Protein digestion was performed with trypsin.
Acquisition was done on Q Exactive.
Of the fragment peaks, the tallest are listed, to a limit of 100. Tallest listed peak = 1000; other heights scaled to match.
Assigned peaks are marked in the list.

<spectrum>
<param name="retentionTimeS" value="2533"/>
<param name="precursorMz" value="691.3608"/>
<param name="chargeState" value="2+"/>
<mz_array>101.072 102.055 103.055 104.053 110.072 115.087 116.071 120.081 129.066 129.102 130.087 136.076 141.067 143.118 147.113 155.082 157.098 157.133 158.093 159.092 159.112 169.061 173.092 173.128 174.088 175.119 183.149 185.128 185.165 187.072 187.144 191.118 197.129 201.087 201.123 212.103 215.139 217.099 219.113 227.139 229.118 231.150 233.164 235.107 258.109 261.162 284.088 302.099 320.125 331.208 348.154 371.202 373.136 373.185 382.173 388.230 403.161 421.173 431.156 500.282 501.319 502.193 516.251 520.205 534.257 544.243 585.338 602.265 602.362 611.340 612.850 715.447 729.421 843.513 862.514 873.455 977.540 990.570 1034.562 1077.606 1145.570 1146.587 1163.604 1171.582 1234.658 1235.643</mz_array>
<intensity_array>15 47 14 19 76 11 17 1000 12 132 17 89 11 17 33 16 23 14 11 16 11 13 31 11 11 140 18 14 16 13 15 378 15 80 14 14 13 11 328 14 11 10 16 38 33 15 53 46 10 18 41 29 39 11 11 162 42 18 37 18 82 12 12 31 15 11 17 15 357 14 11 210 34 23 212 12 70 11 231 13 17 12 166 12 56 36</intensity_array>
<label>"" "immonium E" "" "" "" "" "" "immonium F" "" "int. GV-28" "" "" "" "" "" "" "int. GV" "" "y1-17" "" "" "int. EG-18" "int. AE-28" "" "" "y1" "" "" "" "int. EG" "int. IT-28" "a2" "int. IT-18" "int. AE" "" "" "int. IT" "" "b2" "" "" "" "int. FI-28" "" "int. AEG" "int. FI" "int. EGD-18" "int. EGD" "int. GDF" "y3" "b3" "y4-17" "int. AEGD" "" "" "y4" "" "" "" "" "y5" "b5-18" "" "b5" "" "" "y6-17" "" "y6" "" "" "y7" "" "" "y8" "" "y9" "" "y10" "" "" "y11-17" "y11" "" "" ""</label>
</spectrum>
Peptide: FAEGDFITLGGVR
Certainty: 0.99
Modified residues: none; Mass error: +2.4 ppm; Cleavages seen: 10 of 12; Residues the ladder does not order: F1-A2, G11-V12